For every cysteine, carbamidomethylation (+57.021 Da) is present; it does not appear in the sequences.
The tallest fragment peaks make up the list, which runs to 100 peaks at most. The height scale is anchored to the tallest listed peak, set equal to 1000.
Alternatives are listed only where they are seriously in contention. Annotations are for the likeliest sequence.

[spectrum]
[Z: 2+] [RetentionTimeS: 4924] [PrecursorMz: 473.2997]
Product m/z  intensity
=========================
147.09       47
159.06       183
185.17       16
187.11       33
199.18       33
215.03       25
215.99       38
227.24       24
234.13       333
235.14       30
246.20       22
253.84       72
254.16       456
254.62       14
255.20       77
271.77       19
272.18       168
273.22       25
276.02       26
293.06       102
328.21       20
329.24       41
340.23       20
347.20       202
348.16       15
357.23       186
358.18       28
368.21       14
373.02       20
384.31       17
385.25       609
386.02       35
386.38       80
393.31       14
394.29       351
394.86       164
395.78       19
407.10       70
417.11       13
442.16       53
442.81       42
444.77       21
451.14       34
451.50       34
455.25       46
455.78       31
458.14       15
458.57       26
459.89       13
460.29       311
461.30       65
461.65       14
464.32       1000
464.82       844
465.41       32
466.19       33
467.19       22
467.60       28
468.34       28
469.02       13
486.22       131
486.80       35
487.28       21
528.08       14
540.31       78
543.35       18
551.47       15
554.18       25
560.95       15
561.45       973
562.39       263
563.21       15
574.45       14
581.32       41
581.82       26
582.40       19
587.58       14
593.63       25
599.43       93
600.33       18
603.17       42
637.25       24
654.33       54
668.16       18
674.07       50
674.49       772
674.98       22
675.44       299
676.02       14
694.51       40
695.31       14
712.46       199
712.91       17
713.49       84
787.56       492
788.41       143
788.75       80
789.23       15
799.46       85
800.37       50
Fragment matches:
147.09: y1
234.13: y2
347.20: y3
460.29: y4
561.45: y5
674.49: y6
787.56: y7
394.29: y7^2+
159.06: b2
272.18: b3
385.25: b4
486.22: b5
599.43: b6
712.46: b7
799.46: b8
254.16: b3-H2O
468.34: b5-H2O
581.32: b6-H2O
694.51: b7-H2O
357.23: a4
464.32: prec-H2O^2+
461.30: y4 iso1
562.39: y5 iso1
600.33: b6 iso1
788.41: y7 iso1
800.37: b8 iso1
Possible identities:
1. GTLITILSK [99%]
Mods: none; Molecular formula: C43H80N10O13; Mass error: -6.1 ppm; Matched intensity: 67%; Bond coverage: 7 of 8; Measured neutral mass: 944.585 Da

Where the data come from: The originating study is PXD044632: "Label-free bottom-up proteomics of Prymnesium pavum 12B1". The sample was obtained from Prymnesium parvum. Recorded for this sample: strain: 12B1; material: lyophilized cell pellet; extract: tryptic peptides (urea/SDS lysate). The protease used was trypsin. Fragmentation was carried out by CID, with Orbitrap Fusion as the instrument. Fragments were measured at unit resolution, so match them within 0.5 m/z.